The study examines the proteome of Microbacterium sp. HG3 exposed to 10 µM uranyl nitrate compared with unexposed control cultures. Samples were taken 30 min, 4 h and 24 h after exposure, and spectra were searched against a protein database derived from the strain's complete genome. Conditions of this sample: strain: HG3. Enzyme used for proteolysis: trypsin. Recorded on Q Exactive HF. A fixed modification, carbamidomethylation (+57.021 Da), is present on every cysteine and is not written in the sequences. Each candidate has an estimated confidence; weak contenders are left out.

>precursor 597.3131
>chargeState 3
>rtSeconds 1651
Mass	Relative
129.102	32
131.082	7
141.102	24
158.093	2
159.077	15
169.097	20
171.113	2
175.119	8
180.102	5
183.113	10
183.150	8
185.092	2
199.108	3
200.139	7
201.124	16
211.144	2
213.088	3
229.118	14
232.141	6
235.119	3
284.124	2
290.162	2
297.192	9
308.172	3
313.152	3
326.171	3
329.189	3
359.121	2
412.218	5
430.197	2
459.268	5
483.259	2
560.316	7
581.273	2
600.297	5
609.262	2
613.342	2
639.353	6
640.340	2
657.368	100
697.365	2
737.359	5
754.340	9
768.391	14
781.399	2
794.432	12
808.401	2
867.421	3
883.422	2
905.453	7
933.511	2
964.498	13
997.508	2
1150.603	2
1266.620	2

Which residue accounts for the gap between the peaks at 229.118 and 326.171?
Gap of 97.053 observed, consistent with residue mass 97.053 for proline (P).

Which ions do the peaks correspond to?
[(175.119, "y1 +R"), (232.141, "y2 +G"), (459.268, "y4 +NL"), (560.316, "y5 +T"), (657.368, "y6 +P"), (329.189, "y6 2+"), (794.432, "y7 +H"), (1150.603, "y11"), (697.365, "y13 2+ +KD"), (781.399, "y15 2+ +PA"), (229.118, "b2 +ID"), (326.171, "b3 +P"), (640.340, "b6 +AKD"), (883.422, "b9 +ADG"), (808.401, "b16 2+"), (158.093, "y1-NH3"), (639.353, "y6-H2O"), (201.124, "a2"), (141.102, "internal-PA-CO"), (169.097, "internal-PA"), (171.113, "internal-GL"), (185.092, "internal-DP-CO"), (199.108, "internal-PT"), (200.139, "internal-AK"), (213.088, "internal-DP"), (235.119, "internal-HP"), (284.124, "internal-DPA"), (297.192, "internal-PAK"), (308.172, "internal-GLH"), (313.152, "internal-PTN"), (359.121, "internal-DADG"), (412.218, "internal-DPAK"), (430.197, "internal-KDAD"), (483.259, "internal-PAKDA")]

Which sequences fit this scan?
IDPAKDADGLHPTNLGR, probability 99%